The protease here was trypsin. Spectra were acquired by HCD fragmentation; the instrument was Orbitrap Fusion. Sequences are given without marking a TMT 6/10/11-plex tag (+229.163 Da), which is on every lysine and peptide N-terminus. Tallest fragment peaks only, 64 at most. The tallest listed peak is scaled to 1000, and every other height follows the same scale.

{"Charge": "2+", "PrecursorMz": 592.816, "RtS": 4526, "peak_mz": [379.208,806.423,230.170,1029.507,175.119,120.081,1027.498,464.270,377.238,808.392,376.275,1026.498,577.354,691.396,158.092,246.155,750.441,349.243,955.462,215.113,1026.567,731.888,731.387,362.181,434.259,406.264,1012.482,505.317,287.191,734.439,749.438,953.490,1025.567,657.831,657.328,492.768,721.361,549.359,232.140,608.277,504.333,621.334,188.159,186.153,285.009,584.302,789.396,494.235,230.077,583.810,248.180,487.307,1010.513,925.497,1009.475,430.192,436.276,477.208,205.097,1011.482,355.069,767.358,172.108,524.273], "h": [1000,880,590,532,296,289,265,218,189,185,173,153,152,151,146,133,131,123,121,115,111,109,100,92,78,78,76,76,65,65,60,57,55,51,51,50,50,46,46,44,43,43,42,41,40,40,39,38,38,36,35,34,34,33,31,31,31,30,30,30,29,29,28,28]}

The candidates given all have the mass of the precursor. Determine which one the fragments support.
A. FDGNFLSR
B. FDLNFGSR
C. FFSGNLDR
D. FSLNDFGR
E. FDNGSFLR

Candidate D: FSLNDFGR. Matches among the b and y ions: 4 for A, 4 for B, 4 for C, 14 for D and 4 for E.

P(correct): 99%
Peak labels: 379.208 y3, 806.423 b5, 230.170 tag ion, 175.119 y1, 120.081 Imm-F, 464.270 b2, 377.238 b1, 808.392 y7, 577.354 b3, 691.396 b4, 158.092 y1-NH3, 349.243 a1, 215.113 y2-NH3, 362.181 y3-NH3, 953.490 b6, 721.361 y6, 549.359 a3, 232.140 y2, 608.277 y5, 584.302 prec-NH3^2, 789.396 b5-NH3, 494.235 y4, 230.077 ND internal, 583.810 prec-H2O^2, 1010.513 b7, 925.497 a6, 430.192 SLND internal, 436.276 a2, 477.208 y4-NH3, 205.097 FG internal